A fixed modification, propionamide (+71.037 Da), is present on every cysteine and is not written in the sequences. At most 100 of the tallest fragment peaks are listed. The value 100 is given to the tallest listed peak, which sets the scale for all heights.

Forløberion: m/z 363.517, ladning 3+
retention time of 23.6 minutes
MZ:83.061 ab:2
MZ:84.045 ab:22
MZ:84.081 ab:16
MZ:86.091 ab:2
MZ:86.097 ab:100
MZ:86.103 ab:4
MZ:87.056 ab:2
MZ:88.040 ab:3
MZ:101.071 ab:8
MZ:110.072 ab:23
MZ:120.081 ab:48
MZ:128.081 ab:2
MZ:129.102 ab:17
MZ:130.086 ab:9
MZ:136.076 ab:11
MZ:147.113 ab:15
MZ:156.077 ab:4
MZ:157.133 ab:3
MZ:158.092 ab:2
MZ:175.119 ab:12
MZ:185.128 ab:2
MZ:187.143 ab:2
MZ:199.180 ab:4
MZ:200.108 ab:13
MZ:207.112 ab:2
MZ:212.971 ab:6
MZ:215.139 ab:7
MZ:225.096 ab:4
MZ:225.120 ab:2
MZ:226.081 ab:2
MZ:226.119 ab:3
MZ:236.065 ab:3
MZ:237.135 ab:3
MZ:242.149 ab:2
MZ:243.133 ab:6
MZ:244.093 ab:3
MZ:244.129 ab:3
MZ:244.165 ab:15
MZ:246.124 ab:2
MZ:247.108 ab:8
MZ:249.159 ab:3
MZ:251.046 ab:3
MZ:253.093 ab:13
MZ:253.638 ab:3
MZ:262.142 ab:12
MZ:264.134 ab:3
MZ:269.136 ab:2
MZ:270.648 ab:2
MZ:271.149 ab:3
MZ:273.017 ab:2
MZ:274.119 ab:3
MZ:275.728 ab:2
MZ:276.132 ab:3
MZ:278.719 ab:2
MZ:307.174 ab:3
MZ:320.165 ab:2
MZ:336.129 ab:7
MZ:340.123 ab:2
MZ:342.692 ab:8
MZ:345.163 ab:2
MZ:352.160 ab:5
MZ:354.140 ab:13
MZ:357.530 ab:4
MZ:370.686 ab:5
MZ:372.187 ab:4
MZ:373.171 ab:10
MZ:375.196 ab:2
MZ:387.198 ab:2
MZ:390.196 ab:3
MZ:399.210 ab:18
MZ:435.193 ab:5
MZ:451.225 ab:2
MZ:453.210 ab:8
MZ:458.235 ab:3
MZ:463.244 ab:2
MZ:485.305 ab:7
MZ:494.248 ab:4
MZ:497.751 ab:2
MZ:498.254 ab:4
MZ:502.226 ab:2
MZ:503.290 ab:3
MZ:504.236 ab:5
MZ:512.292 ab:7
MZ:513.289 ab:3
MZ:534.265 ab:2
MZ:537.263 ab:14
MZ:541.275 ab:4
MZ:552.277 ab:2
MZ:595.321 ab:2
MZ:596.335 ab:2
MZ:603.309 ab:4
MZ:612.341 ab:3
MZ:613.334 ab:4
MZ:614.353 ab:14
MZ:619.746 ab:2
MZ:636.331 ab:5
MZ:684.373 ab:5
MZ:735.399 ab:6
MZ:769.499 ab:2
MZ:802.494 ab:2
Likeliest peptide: TDHVVFQDK
Certainty: 0.99
Other contenders: none
Formula: C48H73N13O16 | Theoretical neutral mass: 1087.5298 Da | Cleavages seen: 7 of 8 | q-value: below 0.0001 | Source protein: Dysferlin (DYSF, A0AAA9RU26) | Position in protein: 1758-1766 | Organism: Bos taurus | Precursor neutral mass: 1087.529 Da
Matched peaks:
147.113 y1
262.142 y2
390.196 y3
537.263 y4
269.136 y4++
636.331 y5
735.399 y6
494.248 y8++
354.140 b3
453.210 b4
552.277 b5
129.102 y1-H2O
130.086 y1-NH3
244.129 y2-H2O
372.187 y3-H2O
373.171 y3-NH3
336.129 b3-H2O
435.193 b4-H2O
534.265 b5-H2O
352.160 internal DHV
84.045 imm(Q-NH3)
84.081 imm(K-NH3)
88.040 imm(D)
101.071 imm(Q)
110.072 imm(H)
120.081 imm(F)

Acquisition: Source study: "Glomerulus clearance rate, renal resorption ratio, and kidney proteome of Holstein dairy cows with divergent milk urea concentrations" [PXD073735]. Taxonomy: Bos taurus. Sample details: strain: German Holstein; material: kidney cortex and medulla; medium: total mixed ration, 15% crude protein. The protease used was trypsin. Instrument = Q Exactive HF.